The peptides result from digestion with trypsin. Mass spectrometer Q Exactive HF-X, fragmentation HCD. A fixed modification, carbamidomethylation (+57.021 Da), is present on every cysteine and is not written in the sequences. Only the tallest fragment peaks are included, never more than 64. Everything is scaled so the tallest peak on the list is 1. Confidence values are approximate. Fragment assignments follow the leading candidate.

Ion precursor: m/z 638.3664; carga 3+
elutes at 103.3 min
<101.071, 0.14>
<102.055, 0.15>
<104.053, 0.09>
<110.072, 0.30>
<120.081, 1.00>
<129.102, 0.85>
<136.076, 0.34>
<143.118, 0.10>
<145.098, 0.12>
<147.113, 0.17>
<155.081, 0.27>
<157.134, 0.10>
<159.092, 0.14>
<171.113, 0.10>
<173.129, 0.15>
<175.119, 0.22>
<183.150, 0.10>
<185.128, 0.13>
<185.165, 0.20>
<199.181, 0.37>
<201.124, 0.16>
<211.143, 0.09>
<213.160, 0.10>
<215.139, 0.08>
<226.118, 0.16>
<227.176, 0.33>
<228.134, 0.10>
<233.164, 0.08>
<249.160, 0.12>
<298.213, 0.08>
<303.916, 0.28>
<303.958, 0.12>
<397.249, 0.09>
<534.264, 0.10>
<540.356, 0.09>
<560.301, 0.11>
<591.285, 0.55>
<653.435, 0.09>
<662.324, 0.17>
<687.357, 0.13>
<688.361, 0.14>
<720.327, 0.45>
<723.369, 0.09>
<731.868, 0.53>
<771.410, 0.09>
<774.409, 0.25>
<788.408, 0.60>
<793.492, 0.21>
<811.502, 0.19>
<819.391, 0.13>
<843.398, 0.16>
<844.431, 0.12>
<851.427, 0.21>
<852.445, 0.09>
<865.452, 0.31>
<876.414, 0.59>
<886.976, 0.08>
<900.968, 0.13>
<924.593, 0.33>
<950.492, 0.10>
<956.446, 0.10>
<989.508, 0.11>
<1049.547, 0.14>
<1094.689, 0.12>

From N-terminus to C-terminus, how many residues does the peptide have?
A total of 20 residues.

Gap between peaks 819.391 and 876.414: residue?
Subtraction gives 57.023, which matches the residue mass of glycine (G) (57.021).

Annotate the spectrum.
imm. E (102.055), y1 (175.119), b3-NH3 (226.118), internal GGI (228.134), internal ILA (298.213), b9-H2O(2+) (397.249), y5 (534.264), b6 (540.356), y6 (591.285), b7 (653.435), y7 (720.327), b9-H2O (793.492), b9 (811.502), y8 (819.391), y9 (876.414), b10 (924.593), y10 (989.508), b12 (1094.689)

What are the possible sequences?
KGGILAIASLIGVEGGNSTR [99%]

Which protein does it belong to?
Serine/threonine-protein kinase mTOR (Mtor, Q9JLN9), residues 84 to 103.